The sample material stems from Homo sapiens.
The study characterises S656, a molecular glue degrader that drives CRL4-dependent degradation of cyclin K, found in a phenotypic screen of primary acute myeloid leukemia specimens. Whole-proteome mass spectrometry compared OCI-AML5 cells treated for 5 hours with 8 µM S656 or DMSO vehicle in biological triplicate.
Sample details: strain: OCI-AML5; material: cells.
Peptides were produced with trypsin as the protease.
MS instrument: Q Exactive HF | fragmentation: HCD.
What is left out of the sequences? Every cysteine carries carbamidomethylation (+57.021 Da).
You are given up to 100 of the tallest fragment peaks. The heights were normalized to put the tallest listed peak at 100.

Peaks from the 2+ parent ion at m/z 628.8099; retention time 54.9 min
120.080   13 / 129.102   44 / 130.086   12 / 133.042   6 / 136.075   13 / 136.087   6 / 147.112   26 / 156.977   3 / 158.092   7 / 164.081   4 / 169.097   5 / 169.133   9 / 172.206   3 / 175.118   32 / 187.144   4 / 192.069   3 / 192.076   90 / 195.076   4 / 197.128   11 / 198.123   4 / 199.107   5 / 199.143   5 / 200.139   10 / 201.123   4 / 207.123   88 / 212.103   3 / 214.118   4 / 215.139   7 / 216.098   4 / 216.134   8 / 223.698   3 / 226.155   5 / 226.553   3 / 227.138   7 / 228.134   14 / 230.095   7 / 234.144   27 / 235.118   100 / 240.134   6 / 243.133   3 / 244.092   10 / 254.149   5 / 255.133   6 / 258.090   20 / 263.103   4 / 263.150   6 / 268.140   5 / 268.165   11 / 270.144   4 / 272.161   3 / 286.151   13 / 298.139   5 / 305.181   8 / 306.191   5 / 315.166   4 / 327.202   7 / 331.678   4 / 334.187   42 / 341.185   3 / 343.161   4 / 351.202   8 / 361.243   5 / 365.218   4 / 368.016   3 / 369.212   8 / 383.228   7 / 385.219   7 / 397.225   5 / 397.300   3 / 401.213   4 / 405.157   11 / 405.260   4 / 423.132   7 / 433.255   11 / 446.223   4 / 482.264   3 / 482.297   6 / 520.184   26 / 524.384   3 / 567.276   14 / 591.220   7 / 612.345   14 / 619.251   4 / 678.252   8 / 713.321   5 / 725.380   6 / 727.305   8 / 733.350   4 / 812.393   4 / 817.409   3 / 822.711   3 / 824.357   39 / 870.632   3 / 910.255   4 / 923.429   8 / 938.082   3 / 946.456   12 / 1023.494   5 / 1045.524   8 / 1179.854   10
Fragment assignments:
ion	m/z
b2	235.118
a2	207.123
y1-H2O	129.102
b3	334.187
y7	824.357
y2	234.144
y1	147.112
internal PCFD	520.184
y5	567.276
Imm-F	120.080
y1-NH3	130.086
b4	433.255
internal PCF	405.157
y8	923.429
y3	305.181
y6	727.305
internal PCFDAS	678.252
y2-H2O	216.134
internal CFD	423.132
internal PCFDA	591.220
Imm-C(cam)	133.042
a3	306.191
a4	405.260
Suggested sequence: (+26)-AHVVPCFDASK, probability 90%
Mods: an acetaldehyde adduct on the N-terminus
Backbone bonds with an ion: 8 of 10
Organism: Homo sapiens
Neutral mass: 1255.605 Da
Residues whose order the peaks leave open: A1-H2, F7-D8